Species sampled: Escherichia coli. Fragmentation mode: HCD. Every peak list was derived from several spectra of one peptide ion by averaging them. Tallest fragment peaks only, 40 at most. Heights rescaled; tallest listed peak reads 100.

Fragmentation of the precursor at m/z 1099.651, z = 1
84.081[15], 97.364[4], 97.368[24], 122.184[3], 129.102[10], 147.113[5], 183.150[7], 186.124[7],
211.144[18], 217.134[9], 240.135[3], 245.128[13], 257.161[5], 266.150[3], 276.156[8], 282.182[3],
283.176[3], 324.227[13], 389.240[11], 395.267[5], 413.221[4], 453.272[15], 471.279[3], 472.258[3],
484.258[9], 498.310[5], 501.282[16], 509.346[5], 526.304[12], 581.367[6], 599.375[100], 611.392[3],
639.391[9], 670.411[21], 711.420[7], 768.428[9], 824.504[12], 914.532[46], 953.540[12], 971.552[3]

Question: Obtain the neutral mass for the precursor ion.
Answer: The m/z less the proton mass (1.00728), all multiplied by 1, is 1098.644 Da.

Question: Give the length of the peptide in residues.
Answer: The peptide has 10 residues.

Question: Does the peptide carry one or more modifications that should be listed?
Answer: No modification to report.

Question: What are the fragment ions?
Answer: {"147.113": "y1 +K", "276.156": "y2 +E", "389.240": "y3 +L", "599.375": "y5 +PL", "670.411": "y6 +A", "914.532": "y8 +PF", "186.124": "b2 +GK", "283.176": "b3 +P", "501.282": "b5 +FA", "711.420": "b7 +PL", "824.504": "b8 +L", "953.540": "b9 +E", "129.102": "y1-18", "581.367": "y5-18", "484.258": "b5-17", "183.150": "int. PL-28", "211.144": "int. PL", "217.134": "int. PF-28", "245.128": "int. PF", "282.182": "int. APL", "324.227": "int. PLL", "395.267": "int. APLL", "413.221": "int. PFAP", "453.272": "int. PLLE", "526.304": "int. PFAPL", "639.391": "int. PFAPLL", "84.081": "Imm-K-17"}

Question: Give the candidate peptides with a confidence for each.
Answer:
- GKPFAPLLEK: 99%